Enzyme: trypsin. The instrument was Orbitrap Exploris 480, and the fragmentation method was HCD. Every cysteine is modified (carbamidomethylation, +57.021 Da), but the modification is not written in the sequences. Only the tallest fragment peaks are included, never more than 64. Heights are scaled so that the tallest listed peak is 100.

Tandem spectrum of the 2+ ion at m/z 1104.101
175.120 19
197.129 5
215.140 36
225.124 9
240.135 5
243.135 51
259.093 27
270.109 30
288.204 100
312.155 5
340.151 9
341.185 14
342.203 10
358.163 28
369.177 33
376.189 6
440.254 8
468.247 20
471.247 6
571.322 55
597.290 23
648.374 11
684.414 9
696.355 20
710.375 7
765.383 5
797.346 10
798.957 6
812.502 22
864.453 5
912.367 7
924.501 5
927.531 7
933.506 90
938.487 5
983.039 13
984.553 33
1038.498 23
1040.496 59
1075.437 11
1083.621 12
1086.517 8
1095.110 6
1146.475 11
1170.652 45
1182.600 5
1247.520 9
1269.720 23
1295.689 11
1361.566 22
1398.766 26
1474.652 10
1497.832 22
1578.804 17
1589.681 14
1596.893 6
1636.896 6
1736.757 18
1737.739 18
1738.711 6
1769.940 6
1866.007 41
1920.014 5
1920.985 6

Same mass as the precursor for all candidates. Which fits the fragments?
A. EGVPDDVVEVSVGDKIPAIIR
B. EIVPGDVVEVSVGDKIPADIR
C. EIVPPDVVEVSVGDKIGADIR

B

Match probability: 99%
Peak identities: 175.120 [y_1] | 197.129 [int(VP)] | 215.140 [a_2] | 225.124 [b_2-H2O] | 243.135 [b_2] | 270.109 [int(PGD)] | 288.204 [y_2] | 342.203 [b_3] | 369.177 [int(VPGD)] | 468.247 [int(PGDVV)] | 571.322 [y_5] | 597.290 [int(PGDVVE)] | 710.375 [b_7] | 798.957 [y_15++] | 812.502 [y_7] | 924.501 [y_18-H2O++] | 927.531 [y_8] | 933.506 [y_18++] | 938.487 [b_9] | 983.039 [y_19++] | 984.553 [y_9] | 1083.621 [y_10] | 1170.652 [y_11] | 1269.720 [y_12] | 1398.766 [y_13] | 1497.832 [y_14] | 1596.893 [y_15] | 1636.896 [b_16] | 1866.007 [y_18] | 1920.014 [b_19]